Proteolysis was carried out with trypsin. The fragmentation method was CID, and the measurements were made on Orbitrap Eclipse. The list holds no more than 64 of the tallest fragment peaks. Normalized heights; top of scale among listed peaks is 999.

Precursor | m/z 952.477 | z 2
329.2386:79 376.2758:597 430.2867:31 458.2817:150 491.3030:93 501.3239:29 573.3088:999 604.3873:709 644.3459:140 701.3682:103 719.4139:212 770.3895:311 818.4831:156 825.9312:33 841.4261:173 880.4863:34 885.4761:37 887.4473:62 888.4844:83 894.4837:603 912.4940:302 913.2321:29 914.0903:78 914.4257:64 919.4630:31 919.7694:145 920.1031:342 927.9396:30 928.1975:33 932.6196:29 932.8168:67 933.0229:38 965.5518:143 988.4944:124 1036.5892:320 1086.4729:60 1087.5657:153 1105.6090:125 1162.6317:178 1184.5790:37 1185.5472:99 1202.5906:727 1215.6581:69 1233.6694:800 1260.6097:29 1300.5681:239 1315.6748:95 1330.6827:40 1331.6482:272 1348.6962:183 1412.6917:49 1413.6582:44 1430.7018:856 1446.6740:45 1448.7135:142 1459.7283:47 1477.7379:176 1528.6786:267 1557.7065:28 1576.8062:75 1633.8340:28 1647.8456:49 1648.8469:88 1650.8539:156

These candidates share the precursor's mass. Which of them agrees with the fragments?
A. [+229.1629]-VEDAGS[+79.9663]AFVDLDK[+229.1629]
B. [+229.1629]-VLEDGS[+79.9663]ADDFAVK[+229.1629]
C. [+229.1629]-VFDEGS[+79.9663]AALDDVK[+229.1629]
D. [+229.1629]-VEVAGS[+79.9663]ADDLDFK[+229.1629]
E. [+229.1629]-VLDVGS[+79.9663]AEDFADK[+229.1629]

Option A. b and y ions matched to peaks: 20 for A, 3 for B, 6 for C, 5 for D and 5 for E.

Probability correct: 99%
Fragment annotation:
329.2386	b1
376.2758	y1
430.2867	a2
458.2817	b2
491.3030	y2
573.3088	b3
604.3873	y3
644.3459	b4
701.3682	b5
719.4139	y4
770.3895	b6-H3PO4
818.4831	y5
841.4261	b7-H3PO4
965.5518	y6
988.4944	b8-H3PO4
1036.5892	y7
1086.4729	b8
1087.5657	b9-H3PO4
1105.6090	y8-H3PO4
1162.6317	y9-H3PO4
1185.5472	b9
1202.5906	b10-H3PO4
1233.6694	y10-H3PO4
1260.6097	y9
1300.5681	b10
1315.6748	b11-H3PO4
1331.6482	y10
1348.6962	y11-H3PO4
1413.6582	b11
1430.7018	b12-H3PO4
1446.6740	y11
1477.7379	y12-H3PO4
1528.6786	b12
1557.7065	y12-H2O